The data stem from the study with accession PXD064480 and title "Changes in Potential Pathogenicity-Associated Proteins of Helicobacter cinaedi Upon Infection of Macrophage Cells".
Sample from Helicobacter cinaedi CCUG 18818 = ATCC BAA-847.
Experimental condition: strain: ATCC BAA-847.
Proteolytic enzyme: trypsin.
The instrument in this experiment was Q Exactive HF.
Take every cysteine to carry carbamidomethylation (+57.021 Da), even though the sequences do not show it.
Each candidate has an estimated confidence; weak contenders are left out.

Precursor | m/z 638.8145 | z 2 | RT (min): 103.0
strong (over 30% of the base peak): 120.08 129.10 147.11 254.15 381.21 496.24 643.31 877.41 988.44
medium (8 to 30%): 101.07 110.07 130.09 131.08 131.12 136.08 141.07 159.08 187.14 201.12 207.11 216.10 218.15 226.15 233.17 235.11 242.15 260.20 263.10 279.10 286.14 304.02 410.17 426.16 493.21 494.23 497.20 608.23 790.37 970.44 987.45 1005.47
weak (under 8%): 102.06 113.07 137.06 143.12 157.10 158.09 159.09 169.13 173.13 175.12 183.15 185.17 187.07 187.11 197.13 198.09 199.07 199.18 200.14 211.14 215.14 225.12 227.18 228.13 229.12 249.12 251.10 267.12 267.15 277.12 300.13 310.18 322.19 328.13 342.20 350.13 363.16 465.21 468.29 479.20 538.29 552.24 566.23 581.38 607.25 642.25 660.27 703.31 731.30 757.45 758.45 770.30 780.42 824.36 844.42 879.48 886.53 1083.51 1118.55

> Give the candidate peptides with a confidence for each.
GTIQSFFDYAK (0.99)

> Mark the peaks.
mz,ion
877.41,y7
988.44,y8-NH3
254.15,b3-H2O
381.21,y3
643.31,y5
120.08,Imm-F
129.10,y1-H2O
496.24,y4
147.11,y1
136.08,Imm-Y
242.15,int. IQ
218.15,y2
790.37,y6
1005.47,y8
497.20,int. SFFD
410.17,int. FFD
235.11,int. SF
187.14,int. TI-CO
494.23,y8-H2O(2+)
130.09,y1-NH3
131.08,a2
987.45,y8-H2O
207.11,int. SF-CO
141.07,b2-H2O
201.12,y2-NH3
159.08,b2
216.10,int. QS
101.07,Imm-Q
279.10,int. DY
426.16,int. FDY
263.10,int. FD
251.10,int. DY-CO
350.13,int. DYA
1118.55,y9
200.14,y2-H2O
197.13,int. TI-H2O
215.14,int. TI
198.09,int. QS-H2O
363.16,int. QSF

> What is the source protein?
Methyltransferase domain protein (HCCG_01144, A0ABN0BAG3), residues 176 to 186 (shared; other genes: 1).

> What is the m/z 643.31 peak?
That's y5 at m/z 643.31, in other words the last 5 residues (FDYAK), charge 1+.

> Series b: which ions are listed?
b2.